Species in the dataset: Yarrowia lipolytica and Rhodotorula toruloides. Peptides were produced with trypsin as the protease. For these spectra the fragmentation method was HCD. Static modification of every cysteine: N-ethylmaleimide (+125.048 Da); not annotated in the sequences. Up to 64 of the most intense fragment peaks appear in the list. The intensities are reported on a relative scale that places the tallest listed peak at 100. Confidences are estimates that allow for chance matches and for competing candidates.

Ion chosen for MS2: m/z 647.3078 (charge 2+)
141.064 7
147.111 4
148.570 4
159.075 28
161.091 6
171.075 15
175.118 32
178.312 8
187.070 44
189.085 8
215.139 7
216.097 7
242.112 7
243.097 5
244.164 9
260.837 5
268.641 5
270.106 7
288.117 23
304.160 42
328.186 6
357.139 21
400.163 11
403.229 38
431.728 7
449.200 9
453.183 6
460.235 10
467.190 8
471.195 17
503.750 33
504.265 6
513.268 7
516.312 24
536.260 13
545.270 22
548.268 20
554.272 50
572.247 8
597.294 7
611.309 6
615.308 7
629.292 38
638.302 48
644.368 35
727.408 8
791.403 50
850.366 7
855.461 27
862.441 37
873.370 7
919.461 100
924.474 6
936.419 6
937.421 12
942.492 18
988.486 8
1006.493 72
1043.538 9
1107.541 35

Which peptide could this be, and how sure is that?
GETSGAM(ox)QLVER [99%]

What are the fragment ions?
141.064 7 ?
147.111 4 ?
148.570 4 ?
159.075 28 a2
161.091 6 internal-TS-CO
171.075 15 internal-TS-H2O
175.118 32 y1
178.312 8 ?
187.070 44 b2
189.085 8 internal-TS
215.139 7 ?
216.097 7 internal-SGA
242.112 7 ?
243.097 5 ?
244.164 9 ?
260.837 5 ?
268.641 5 ?
270.106 7 b3-H2O
288.117 23 b3
304.160 42 y2
328.186 6 ?
357.139 21 b4-H2O
400.163 11 ?
403.229 38 y3
431.728 7 y7++
449.200 9 ?
453.183 6 ?
460.235 10 y8++
467.190 8 ?
471.195 17 ?
503.750 33 y9++
504.265 6 ?
513.268 7 ?
516.312 24 y4
536.260 13 ?
545.270 22 y10-H2O++
548.268 20 ?
554.272 50 y10++
572.247 8 ?
597.294 7 ?
611.309 6 ?
615.308 7 parent-CH4SO++
629.292 38 ?
638.302 48 parent-H2O++
644.368 35 y5
727.408 8 y6-CH4SO
791.403 50 y6
850.366 7 ?
855.461 27 y8-CH4SO
862.441 37 y7
873.370 7 b9-H2O
919.461 100 y8
924.474 6 ?
936.419 6 ?
937.421 12 ?
942.492 18 y9-CH4SO
988.486 8 y9-H2O
1006.493 72 y9
1043.538 9 y10-CH4SO
1107.541 35 y10